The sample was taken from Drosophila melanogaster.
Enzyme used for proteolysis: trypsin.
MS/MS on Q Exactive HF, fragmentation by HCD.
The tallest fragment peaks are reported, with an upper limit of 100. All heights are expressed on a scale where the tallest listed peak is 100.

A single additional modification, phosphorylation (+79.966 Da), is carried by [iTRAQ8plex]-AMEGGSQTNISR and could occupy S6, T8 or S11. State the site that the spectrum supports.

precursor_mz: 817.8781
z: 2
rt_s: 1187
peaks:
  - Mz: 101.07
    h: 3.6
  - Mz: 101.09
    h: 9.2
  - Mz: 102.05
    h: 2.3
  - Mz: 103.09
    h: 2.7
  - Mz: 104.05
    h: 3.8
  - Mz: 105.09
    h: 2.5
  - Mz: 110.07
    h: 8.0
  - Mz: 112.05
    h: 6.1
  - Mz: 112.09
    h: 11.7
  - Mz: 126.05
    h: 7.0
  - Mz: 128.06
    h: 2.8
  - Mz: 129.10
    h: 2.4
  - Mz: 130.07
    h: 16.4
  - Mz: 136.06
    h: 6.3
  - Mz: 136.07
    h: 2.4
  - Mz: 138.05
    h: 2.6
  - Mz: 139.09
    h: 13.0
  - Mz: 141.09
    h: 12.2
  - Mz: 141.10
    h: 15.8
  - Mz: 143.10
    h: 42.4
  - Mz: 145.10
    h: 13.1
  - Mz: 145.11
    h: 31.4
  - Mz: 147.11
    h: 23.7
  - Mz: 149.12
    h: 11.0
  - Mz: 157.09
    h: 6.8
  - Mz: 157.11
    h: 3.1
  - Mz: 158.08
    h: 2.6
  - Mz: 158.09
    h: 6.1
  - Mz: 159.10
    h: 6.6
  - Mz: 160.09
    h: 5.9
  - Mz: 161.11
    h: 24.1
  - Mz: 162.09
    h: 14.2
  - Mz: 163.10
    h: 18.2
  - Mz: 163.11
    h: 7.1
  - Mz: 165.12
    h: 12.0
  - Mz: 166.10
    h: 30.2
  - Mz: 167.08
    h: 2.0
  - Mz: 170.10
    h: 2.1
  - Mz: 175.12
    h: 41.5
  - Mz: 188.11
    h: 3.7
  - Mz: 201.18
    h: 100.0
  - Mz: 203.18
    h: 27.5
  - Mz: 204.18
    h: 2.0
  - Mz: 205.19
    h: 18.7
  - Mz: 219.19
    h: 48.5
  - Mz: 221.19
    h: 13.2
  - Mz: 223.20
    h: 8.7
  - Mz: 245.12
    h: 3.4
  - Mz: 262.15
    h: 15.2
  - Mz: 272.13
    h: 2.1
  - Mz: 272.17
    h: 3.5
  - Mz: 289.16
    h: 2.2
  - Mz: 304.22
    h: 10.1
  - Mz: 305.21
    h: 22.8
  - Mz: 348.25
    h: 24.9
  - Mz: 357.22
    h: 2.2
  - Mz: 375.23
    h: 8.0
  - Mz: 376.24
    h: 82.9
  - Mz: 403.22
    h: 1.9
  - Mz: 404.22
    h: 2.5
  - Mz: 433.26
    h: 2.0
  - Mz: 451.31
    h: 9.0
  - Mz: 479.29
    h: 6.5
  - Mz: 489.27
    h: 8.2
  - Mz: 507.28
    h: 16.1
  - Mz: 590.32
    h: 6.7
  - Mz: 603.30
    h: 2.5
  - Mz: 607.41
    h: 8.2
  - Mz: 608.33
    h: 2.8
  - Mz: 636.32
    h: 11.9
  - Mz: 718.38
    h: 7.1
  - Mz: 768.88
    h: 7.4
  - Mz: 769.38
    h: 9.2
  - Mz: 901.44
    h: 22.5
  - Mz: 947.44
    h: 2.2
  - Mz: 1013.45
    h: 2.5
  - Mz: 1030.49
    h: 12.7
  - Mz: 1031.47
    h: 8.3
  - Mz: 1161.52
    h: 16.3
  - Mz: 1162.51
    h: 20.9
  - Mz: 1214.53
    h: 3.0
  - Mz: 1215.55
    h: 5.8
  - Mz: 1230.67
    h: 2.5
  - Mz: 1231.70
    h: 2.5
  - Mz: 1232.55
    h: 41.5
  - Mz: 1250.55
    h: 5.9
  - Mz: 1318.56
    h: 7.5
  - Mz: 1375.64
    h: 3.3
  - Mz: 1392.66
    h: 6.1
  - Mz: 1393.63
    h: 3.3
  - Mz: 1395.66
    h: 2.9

Evidence: y5 at 590.32 and y6 at 718.38. Fits S6. Does not fit T8. Judged by y2 at 262.15, y3 at 375.23 and y4 at 489.27, the fit is to S6 and not to S11. The peptide is [iTRAQ8plex]-AMEGGS[Phospho]QTNISR, with the modification on S6.

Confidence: secure, 99%
Explained peaks:
ion	m/z
imm(Q)	101.07
imm(E)	102.05
imm(M)	104.05
imm(R-NH3)	112.09
y1-H2O	157.11
y1-NH3	158.09
y1	175.12
y2-NH3	245.12
y2	262.15
tag ion	305.21
a1	348.25
y3-H2O	357.22
y3	375.23
b1	376.24
a2	479.29
y4	489.27
b2	507.28
y5	590.32
a3	608.33
b3	636.32
y6	718.38
precursor-H3PO4++	768.88
precursor-H3PO4++ 13C	769.38
y9-H3PO4	901.44
b7-H3PO4	947.44
y10-H3PO4	1030.49
y11-H3PO4	1161.52
b9-H3PO4	1162.51